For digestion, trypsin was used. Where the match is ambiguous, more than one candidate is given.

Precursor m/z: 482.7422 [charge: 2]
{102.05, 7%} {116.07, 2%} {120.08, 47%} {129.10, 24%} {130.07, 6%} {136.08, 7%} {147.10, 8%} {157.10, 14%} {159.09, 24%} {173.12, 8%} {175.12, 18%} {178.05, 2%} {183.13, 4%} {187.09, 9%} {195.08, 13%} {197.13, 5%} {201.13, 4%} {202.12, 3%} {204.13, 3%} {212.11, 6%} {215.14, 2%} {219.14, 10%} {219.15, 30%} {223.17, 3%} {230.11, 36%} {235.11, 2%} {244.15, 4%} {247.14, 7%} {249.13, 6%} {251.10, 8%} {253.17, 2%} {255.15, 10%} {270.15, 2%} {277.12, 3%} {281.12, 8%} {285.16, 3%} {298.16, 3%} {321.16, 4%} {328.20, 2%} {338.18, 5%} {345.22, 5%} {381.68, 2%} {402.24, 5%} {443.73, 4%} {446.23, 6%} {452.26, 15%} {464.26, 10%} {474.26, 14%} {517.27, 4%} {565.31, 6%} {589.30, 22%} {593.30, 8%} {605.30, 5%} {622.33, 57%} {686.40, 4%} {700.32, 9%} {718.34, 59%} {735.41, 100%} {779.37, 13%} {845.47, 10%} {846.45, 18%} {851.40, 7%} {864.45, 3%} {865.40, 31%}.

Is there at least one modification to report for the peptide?
Negative.

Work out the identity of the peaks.
718.34 is y6; 120.08 is imm. F; 865.40 is y7; 219.15 is a2; 589.30 is y5; 175.12 is y1; 474.26 is y4; 700.32 is y6-H2O; 102.05 is imm. E; 247.14 is b2; 345.22 is y3; 328.20 is y3-NH3

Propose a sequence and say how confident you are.
VFEDEIGR
P(correct): 0.99

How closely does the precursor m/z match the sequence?
Theoretical m/z = 482.7404, thus error = +3.8 ppm.